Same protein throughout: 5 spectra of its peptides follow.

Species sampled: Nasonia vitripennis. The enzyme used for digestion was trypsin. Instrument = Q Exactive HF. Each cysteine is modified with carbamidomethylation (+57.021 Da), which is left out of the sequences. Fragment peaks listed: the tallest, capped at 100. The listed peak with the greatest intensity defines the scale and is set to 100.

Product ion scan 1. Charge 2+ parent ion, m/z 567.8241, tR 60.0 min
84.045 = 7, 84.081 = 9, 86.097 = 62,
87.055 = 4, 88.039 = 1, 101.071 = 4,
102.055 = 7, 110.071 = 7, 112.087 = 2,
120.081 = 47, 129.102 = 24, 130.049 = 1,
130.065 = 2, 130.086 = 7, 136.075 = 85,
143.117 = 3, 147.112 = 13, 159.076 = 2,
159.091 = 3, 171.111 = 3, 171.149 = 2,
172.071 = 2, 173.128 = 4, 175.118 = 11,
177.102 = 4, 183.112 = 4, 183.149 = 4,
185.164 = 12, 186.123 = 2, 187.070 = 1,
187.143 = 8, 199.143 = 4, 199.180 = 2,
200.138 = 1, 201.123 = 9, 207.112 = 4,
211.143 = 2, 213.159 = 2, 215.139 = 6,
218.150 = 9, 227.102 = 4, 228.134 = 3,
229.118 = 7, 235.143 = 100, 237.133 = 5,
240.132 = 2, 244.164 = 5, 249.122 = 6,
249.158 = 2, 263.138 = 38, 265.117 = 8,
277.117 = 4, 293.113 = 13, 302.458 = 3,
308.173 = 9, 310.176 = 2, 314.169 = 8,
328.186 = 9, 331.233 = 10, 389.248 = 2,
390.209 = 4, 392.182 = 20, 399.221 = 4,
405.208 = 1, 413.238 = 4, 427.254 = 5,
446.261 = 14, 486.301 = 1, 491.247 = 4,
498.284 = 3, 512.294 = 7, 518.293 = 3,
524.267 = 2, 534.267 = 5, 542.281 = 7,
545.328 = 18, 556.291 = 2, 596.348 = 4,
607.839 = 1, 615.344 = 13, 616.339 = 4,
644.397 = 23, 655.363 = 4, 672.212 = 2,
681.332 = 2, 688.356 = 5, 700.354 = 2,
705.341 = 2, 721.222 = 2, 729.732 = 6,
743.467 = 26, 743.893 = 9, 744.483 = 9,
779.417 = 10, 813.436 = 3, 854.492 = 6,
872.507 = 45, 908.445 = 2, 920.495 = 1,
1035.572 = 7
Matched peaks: 84.045 [imm. E-18], 84.081 [imm. K-17], 86.097 [imm. L/I], 88.039 [imm. D], 102.055 [imm. E], 129.102 [y1-18], 130.086 [y1-17], 136.075 [imm. Y], 147.112 [y1], 171.149 [int. VV-28], 199.143 [int. VV], 200.138 [y2-18], 201.123 [y2-17], 218.150 [y2], 229.118 [int. EV], 235.143 [a2], 263.138 [b2], 265.117 [int. YE-28], 293.113 [int. YE], 310.176 [int. EVV-18], 314.169 [int. VVD], 328.186 [int. EVV], 331.233 [y3], 392.182 [b3], 399.221 [int. VDIA], 413.238 [int. VVVD], 427.254 [int. EVVV], 446.261 [y4], 491.247 [b4], 518.293 [y9(2+)], 545.328 [y5], 644.397 [y6], 743.467 [y7], 854.492 [y8-18], 872.507 [y8], 1035.572 [y9]
Proposed peptide: VYEVVVDIAK 0.99

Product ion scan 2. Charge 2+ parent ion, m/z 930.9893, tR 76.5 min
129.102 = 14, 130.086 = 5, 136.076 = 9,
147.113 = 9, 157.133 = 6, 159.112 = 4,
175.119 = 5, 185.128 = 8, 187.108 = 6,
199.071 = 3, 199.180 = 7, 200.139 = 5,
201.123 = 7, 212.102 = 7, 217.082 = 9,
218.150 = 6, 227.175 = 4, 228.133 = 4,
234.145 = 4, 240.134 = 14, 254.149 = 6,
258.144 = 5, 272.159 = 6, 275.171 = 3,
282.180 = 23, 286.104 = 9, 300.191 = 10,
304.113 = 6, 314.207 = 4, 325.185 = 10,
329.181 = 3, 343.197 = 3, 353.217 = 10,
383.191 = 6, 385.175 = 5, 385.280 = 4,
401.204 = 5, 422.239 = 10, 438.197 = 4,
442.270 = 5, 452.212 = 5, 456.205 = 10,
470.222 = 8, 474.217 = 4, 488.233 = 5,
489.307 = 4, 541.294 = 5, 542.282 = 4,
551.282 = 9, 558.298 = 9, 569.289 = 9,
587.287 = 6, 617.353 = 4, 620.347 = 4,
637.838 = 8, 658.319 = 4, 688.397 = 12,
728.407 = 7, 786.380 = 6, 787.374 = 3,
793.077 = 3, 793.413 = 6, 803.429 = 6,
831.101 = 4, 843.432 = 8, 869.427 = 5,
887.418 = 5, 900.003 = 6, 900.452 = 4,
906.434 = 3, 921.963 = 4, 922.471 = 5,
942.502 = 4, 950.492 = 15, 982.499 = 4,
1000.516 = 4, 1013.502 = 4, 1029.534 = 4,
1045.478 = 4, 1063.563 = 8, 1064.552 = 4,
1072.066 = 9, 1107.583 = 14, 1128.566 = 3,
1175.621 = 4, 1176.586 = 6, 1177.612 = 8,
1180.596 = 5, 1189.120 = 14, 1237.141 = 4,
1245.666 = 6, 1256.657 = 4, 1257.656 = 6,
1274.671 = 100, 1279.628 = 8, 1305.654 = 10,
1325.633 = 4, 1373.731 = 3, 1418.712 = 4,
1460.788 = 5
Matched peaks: 129.102 [y1-18], 130.086 [y1-17], 147.113 [y1], 157.133 [a2], 185.128 [b2], 254.149 [b3-18], 258.144 [y2-17], 272.159 [b3], 275.171 [y2], 286.104 [int. SES-18], 304.113 [int. SES], 325.185 [int. PNI], 343.197 [int. QTI], 383.191 [b4-18], 401.204 [b4], 470.222 [b5-18], 488.233 [b5], 489.307 [y4], 569.289 [b6-18], 617.353 [y5], 637.838 [y11(2+)], 658.319 [int. PNIFDA], 688.397 [y6], 803.429 [y7], 922.471 [p-17(2+)], 950.492 [y8], 1063.563 [y9], 1177.612 [y10], 1256.657 [y11-18], 1257.656 [y11-17], 1274.671 [y11], 1373.731 [y12], 1460.788 [y13]
Proposed peptide: ALSESVPNIFDAQTIQK 0.99

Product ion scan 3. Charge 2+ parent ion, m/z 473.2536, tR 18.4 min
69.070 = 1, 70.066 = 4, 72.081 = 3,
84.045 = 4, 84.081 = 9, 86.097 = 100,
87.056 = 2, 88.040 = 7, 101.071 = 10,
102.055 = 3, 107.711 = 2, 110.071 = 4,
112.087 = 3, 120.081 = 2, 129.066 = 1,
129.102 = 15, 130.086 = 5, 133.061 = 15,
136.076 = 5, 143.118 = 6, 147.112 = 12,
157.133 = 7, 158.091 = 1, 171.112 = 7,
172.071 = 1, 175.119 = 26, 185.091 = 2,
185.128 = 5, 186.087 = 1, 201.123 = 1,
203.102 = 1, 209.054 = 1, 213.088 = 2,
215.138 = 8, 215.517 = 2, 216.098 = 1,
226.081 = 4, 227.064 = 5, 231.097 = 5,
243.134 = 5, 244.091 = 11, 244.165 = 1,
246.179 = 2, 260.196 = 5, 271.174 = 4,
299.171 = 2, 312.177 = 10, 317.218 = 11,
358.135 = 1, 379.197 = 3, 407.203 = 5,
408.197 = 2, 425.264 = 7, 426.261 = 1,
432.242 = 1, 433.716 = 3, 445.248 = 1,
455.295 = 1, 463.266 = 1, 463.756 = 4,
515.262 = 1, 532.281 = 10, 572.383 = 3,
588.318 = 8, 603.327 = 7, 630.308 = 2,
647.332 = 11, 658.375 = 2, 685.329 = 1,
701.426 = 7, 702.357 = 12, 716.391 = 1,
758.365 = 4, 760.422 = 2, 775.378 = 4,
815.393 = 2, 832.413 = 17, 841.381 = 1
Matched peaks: 84.045 [imm. Q-17], 84.081 [imm. K-17], 86.097 [imm. L/I], 87.056 [imm. N], 88.040 [imm. D], 101.071 [imm. Q], 129.102 [y1-18], 130.086 [y1-17], 143.118 [a2], 147.112 [y1], 158.091 [int. GQ-28], 171.112 [b2], 186.087 [int. GQ], 216.098 [int. NT], 260.196 [y2], 271.174 [a3], 299.171 [b3], 317.218 [y3], 379.197 [y7-18(2+)], 408.197 [y8-17(2+)], 432.242 [y4], 630.308 [y6-17], 647.332 [y6], 758.365 [y7-17], 815.393 [y8-17], 832.413 [y8]
Proposed peptide: IGQNTDGLK 0.99

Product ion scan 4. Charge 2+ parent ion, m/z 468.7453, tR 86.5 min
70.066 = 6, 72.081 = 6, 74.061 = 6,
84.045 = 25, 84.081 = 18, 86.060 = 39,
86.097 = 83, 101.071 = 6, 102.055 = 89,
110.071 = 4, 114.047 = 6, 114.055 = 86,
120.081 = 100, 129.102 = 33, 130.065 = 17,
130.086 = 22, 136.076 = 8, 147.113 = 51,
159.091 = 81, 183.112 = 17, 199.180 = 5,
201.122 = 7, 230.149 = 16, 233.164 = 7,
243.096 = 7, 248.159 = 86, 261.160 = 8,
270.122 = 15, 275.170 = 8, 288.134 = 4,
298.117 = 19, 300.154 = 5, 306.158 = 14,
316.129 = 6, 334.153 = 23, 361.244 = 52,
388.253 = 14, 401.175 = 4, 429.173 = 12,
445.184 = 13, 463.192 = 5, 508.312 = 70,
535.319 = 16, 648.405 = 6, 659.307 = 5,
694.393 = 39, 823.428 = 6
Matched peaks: 74.061 [imm. T], 84.045 [imm. E-18], 84.081 [imm. K-17], 86.060 [a1], 86.097 [imm. L/I], 102.055 [imm. E], 114.055 [b1], 120.081 [imm. F], 129.102 [y1-18], 130.086 [y1-17], 147.113 [y1], 159.091 [imm. W], 230.149 [y2-18], 233.164 [int. FL-28], 243.096 [b2], 248.159 [y2], 261.160 [int. FL], 288.134 [int. EW-28], 298.117 [int. EW-18], 306.158 [int. WF-28], 316.129 [int. EW], 334.153 [int. WF], 361.244 [y3], 401.175 [a3], 429.173 [b3], 508.312 [y4], 694.393 [y5], 823.428 [y6]
Proposed peptide: (+42.01)-AEWFLTK 0.99

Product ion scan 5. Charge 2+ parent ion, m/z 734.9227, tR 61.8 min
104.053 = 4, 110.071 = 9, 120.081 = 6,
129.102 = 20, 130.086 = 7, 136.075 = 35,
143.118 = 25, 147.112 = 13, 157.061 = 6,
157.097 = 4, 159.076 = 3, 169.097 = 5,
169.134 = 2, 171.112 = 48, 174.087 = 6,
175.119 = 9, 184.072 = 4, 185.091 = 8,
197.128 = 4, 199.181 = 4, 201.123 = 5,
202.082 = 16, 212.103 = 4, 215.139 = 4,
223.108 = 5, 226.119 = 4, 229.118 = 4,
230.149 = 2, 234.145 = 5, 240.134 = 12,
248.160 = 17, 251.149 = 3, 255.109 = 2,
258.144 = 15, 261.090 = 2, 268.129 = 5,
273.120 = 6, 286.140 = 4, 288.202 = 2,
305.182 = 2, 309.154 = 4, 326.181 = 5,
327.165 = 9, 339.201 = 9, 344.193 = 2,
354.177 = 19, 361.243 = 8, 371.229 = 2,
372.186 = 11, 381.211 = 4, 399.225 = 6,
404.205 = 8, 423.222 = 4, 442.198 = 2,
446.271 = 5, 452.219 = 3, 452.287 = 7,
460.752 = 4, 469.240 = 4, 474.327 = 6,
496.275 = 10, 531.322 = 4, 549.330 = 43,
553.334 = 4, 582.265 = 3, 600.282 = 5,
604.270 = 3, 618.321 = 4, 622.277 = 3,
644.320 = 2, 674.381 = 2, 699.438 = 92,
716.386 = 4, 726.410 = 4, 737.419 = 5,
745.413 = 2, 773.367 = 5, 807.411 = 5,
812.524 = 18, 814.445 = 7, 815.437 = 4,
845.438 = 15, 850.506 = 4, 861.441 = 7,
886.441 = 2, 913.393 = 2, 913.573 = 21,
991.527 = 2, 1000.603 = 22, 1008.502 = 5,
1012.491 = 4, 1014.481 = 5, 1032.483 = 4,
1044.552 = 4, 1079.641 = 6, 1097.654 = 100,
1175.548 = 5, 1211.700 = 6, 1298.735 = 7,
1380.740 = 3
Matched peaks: 129.102 [y1-18], 130.086 [y1-17], 143.118 [a2], 147.112 [y1], 157.097 [int. PS-28], 159.076 [int. AS], 171.112 [b2], 174.087 [int. SN-28], 184.072 [int. SN-18], 185.091 [int. PS], 197.128 [int. TL-18], 202.082 [int. SN], 212.103 [int. NP], 215.139 [int. TL], 226.119 [int. PQ], 230.149 [a3], 240.134 [b3-18], 248.160 [y2], 255.109 [int. ASN-18], 258.144 [b3], 268.129 [int. PST-18], 273.120 [int. ASN], 286.140 [int. PST], 339.201 [int. LPQ], 344.193 [a4], 354.177 [b4-18], 361.243 [y3], 372.186 [b4], 399.225 [int. PSTL], 452.219 [b5-17], 452.287 [int. LPQL], 469.240 [b5], 474.327 [y4], 496.275 [int. PSTLP], 549.330 [y10(2+)], 553.334 [int. PQLLT], 699.438 [y6], 726.410 [p-17(2+)], 812.524 [y7], 913.573 [y8], 1000.603 [y9], 1079.641 [y10-18], 1097.654 [y10], 1211.700 [y11], 1298.735 [y12]
Proposed peptide: VASNPSTLPQLLTK 0.99

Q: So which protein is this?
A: 26S proteasome non-ATPase regulatory subunit 5 (100121384, A0A7M7G656).

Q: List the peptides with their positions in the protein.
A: AEWFLTK (2-8), VASNPSTLPQLLTK (113-126), IGQNTDGLK (155-163), VYEVVVDIAK (188-197), ALSESVPNIFDAQTIQK (464-480).

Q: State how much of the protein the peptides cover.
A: Covered: 57 of 504 residues = 11%.